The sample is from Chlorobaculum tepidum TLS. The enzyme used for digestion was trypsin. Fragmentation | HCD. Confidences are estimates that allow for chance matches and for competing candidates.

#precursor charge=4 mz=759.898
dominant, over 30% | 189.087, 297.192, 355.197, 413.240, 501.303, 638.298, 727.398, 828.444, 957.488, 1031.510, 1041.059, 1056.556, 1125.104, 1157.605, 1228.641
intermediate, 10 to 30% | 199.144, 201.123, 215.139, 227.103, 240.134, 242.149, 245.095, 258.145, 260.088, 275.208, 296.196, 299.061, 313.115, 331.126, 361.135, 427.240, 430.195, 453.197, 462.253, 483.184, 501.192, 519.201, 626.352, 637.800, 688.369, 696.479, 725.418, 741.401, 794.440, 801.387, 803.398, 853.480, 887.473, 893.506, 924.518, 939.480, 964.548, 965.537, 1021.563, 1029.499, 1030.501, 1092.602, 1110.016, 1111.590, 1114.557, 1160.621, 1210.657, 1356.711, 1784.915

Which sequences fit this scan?
STGDSAVVAPAPAKTEVVQATVETPEPEKK (0.99)

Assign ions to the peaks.
m/z 275.208: y2
m/z 501.303: y4
m/z 727.398: y6
m/z 828.444: y7
m/z 957.488: y8
m/z 1056.556: y9
m/z 1157.605: y10
m/z 1228.641: y11
m/z 1356.711: y12
m/z 1784.915: y16
m/z 1041.059: y19^2
m/z 1125.104: y21^2
m/z 1160.621: y22^2
m/z 189.087: b2
m/z 361.135: b4
m/z 519.201: b6
m/z 242.149: y4-H2O^2
m/z 355.197: y6-H2O^2
m/z 939.480: y8-H2O
m/z 501.192: b6-H2O
m/z 199.144: internal VV
m/z 201.123: internal TV
m/z 227.103: internal PE
m/z 240.134: internal APA
m/z 258.145: internal EK
m/z 260.088: internal GDS
m/z 297.192: internal PAK
m/z 331.126: internal GDSA
m/z 453.197: internal PEPE
m/z 626.352: internal PAKTEV